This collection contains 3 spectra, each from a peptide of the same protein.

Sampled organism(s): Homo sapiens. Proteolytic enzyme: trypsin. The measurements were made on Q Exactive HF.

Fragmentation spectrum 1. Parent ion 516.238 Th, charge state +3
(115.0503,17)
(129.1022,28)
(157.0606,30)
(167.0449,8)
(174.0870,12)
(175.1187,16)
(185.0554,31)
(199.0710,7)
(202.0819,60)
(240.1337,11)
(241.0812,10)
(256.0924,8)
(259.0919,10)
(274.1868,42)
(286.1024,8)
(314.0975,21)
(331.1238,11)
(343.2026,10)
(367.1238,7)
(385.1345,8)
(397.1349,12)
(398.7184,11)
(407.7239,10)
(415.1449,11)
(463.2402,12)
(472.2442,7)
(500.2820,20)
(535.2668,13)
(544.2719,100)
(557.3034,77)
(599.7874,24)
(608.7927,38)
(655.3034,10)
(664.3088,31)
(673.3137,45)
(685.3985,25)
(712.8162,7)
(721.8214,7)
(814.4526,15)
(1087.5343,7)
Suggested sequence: SNEEGSEEKGPEVR
ID confidence: near certain
Other possibilities: none close
Explained peaks: y1 at 175.1187, y2 at 274.1868, y4 at 500.2820, y5 at 557.3034, y6 at 685.3985, y6++ at 343.2026, y7++ at 407.7239, y8++ at 472.2442, y10 at 1087.5343, y10++ at 544.2719, y11++ at 608.7927, y12++ at 673.3137, b2 at 202.0819, b3 at 331.1238, y7-H2O++ at 398.7184, y8-H2O++ at 463.2402, y10-H2O++ at 535.2668, y11-H2O++ at 599.7874, y12-H2O++ at 664.3088, y13-NH3++ at 721.8214, b2-NH3 at 185.0554, b3-NH3 at 314.0975, a2 at 174.0870, int EE-H2O at 241.0812, int EE at 259.0919

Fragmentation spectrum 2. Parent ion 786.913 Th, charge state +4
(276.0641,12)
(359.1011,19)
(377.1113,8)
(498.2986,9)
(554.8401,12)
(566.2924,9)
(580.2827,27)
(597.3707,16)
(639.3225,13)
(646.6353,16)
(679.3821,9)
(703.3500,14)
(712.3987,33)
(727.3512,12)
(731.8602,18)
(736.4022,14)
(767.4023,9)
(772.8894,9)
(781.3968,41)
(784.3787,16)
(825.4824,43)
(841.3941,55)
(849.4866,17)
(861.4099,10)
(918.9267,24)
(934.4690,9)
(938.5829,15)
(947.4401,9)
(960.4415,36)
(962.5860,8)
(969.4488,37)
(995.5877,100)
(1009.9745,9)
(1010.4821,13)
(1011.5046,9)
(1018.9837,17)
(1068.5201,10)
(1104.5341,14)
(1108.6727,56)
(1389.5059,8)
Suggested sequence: EYREKVETELQGVC(cam)DTVLGLLDSHLIK
ID confidence: near certain
Other possibilities: none close
Explained peaks: y5 at 597.3707, y6 at 712.3987, y7 at 825.4824, y9 at 995.5877, y9++ at 498.2986, y10 at 1108.6727, y10++ at 554.8401, b7 at 934.4690, b10++ at 639.3225, b11++ at 703.3500, b12++ at 731.8602, b13++ at 781.3968, b14++ at 861.4099, b15++ at 918.9267, b16++ at 969.4488, b16+++ at 646.6353, b17++ at 1018.9837, b13-NH3++ at 772.8894, b16-H2O++ at 960.4415, b17-H2O++ at 1009.9745, int C(cam)D at 276.0641, int C(cam)DT-H2O at 359.1011, int C(cam)DT at 377.1113, b17-H2O++ isotope at 1010.4821

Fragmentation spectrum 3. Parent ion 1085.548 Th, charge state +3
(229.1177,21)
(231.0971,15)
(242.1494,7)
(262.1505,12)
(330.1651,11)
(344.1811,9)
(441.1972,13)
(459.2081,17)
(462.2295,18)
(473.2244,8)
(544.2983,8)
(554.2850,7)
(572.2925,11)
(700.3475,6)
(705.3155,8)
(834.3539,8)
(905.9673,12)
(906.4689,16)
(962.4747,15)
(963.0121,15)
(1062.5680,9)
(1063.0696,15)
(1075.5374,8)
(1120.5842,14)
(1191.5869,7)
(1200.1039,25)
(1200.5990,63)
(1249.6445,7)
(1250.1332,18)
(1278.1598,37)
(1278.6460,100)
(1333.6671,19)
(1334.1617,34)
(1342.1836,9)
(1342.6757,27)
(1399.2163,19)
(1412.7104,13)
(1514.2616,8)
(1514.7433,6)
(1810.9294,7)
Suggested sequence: VETELQGVC(cam)DTVLGLLDSHLIKEAGDAESR
ID confidence: near certain
Other possibilities: none close
Explained peaks: y2 at 262.1505, y4 at 462.2295, y7 at 705.3155, y8 at 834.3539, y10 at 1075.5374, y13 at 1412.7104, y17 at 1810.9294, y17++ at 905.9673, y20++ at 1062.5680, y22++ at 1200.1039, b2 at 229.1177, b3 at 330.1651, b4 at 459.2081, b5 at 572.2925, b6 at 700.3475, y22-NH3++ at 1191.5869, y25-NH3++ at 1333.6671, b4-H2O at 441.1972, b5-H2O at 554.2850, a5 at 544.2983, int ET at 231.0971, int LQ at 242.1494, int TEL at 344.1811, int ETEL at 473.2244, y17++ isotope at 906.4689, y20++ isotope at 1063.0696, y22++ isotope at 1200.5990, y25-NH3++ isotope at 1334.1617

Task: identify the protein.
14-3-3 protein sigma (SFN, P31947).

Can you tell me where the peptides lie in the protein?
SNEEGSEEKGPEVR (69-82), EYREKVETELQGVCDTVLGLLDSHLIK (83-109), VETELQGVCDTVLGLLDSHLIKEAGDAESR (88-117).

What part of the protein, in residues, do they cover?
Together they cover 49 out of 248 residues (20%).